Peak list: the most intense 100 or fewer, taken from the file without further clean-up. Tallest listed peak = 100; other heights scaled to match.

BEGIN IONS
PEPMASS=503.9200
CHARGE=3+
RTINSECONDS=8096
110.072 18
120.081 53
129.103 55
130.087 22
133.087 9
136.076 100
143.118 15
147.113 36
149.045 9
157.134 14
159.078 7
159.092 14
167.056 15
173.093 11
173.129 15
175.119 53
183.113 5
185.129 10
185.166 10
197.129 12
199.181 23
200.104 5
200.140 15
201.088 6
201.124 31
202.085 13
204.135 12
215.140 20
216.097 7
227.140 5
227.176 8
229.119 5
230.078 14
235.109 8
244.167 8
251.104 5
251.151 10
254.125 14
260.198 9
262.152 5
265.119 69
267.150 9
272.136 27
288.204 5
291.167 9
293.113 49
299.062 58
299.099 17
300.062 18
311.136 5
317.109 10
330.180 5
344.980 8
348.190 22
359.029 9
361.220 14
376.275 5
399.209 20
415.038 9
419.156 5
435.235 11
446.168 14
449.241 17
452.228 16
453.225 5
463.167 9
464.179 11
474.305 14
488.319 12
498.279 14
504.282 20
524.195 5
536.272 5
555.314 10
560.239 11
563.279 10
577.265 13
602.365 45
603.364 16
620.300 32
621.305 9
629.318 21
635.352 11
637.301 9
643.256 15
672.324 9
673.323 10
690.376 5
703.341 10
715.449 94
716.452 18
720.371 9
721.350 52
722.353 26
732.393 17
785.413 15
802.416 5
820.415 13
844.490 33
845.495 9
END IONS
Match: DNSFLIVTGNTGSGK (very likely, 90%)
Calculated monoisotopic mass: 1508.7471 Da | Mass error: -5.9 ppm | Order not shown by the fragments: D1-N2
Assigned peaks: immonium F at 120.081; y1-H2O+ at 129.103; y1-NH3+ at 130.087; y1+ at 147.113; a2+ at 202.085; y2+ at 204.135; b2+ at 230.078; y3+ at 291.167; b3-H2O+ at 299.099; b3+ at 317.109; y4-H2O+ at 330.180; y4+ at 348.190; b4-H2O+ at 446.168; y5+ at 449.241; b4+ at 464.179; b5-NH3+ at 560.239; y6+ at 563.279; b5+ at 577.265; y7+ at 620.300; y7+ isotope at 621.305; b6-NH3+ at 673.323; y8-H2O+ at 703.341; y8+ at 721.350; y8+ isotope at 722.353; y9-H2O+ at 802.416; y9+ at 820.415

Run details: The sample was taken from Homo sapiens. Recorded for this sample: strain: HEK293T; material: cells; method: Q Exactive, data-dependent MS/MS. Protein digestion was performed with trypsin. MS/MS fragmentation: HCD.